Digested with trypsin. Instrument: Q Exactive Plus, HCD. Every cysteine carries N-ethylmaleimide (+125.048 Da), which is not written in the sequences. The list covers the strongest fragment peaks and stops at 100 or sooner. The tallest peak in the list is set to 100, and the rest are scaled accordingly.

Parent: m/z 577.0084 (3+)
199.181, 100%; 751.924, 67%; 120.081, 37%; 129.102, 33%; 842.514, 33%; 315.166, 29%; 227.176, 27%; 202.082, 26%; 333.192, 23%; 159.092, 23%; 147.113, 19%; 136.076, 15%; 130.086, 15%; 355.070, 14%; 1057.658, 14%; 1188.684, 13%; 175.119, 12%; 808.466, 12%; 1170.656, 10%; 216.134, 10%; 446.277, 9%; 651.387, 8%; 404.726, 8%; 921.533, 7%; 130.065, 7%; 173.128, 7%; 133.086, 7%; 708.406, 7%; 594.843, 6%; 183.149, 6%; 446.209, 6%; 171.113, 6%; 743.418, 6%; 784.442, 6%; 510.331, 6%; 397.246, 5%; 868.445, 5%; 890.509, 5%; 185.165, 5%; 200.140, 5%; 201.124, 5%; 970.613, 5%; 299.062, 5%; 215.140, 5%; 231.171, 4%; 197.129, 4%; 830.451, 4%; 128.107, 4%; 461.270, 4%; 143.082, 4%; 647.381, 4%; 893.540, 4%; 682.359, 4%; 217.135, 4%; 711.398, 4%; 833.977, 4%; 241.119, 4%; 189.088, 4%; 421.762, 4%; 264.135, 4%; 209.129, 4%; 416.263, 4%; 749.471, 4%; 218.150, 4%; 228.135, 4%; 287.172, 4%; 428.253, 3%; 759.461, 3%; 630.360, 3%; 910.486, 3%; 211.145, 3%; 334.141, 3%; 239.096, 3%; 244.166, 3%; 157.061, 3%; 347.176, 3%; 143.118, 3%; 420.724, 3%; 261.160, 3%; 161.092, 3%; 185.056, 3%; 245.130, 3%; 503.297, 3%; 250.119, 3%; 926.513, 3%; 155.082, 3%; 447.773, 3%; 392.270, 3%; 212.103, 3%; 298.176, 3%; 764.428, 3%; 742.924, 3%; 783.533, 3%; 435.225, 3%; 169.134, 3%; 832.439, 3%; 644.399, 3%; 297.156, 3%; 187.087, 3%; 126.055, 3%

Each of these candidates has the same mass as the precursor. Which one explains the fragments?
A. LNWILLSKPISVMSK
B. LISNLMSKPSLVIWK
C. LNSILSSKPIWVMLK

Final answer: B, LISNLMSKPSLVIWK. Per candidate, the matched b and y ions number 3 for A, 14 for B and 8 for C.

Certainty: confident
Peak assignments: 129.102 -> y1-H2O; 130.086 -> y1-NH3; 147.113 -> y1; 159.092 -> immonium W; 173.128 -> internal IS-CO; 199.181 -> a2; 200.140 -> internal NL-CO; 201.124 -> internal IS; 202.082 -> internal SN; 216.134 -> internal SK; 227.176 -> b2; 228.135 -> internal NL; 245.130 -> internal LM; 297.156 -> internal ISN-H2O; 298.176 -> internal PSL; 315.166 -> internal ISN; 333.192 -> y2; 347.176 -> internal MSK; 397.246 -> internal PSLV; 421.762 -> y7^2+; 428.253 -> b4; 446.209 -> internal SNLM; 446.277 -> y3; 510.331 -> internal PSLVI; 594.843 -> y10^2+; 651.387 -> y11^2+; 708.406 -> y12^2+; 742.924 -> y13-H2O^2+; 743.418 -> y13-NH3^2+; 751.924 -> y13^2+; 808.466 -> y14^2+; 842.514 -> y7; 970.613 -> y8; 1188.684 -> y10